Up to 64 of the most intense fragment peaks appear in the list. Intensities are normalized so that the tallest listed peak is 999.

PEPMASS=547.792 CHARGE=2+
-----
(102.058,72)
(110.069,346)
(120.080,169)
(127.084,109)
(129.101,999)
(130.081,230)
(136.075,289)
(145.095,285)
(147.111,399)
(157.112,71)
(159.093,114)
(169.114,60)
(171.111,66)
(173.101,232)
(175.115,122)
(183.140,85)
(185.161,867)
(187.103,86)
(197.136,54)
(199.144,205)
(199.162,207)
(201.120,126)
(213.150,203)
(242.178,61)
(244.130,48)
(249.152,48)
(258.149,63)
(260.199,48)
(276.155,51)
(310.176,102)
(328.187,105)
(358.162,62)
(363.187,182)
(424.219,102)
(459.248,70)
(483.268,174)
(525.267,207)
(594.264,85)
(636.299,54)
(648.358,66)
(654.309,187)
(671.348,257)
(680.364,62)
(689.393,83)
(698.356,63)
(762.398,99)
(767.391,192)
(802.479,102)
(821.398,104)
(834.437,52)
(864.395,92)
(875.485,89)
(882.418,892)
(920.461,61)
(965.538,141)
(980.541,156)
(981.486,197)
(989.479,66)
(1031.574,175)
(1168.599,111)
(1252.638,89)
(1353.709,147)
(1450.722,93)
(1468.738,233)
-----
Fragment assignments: y1-H2O at 129.10, imm Y at 136.08, y1 at 147.11, y2 at 310.18, b3 at 328.19, DLE internal at 358.16, y3 at 424.22, y4 at 525.27, y5-H2O at 636.30, y5 at 654.31, y6 at 767.39, y7 at 882.42, y8 at 981.49
Sequence: LVDLETNYK [confident, 99%]
Chemical formula: C49H79N11O17
Calculated mass: 1093.5655 Da
Explained intensity: 35%
Measured neutral mass: 1093.569 Da

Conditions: Protease: trypsin.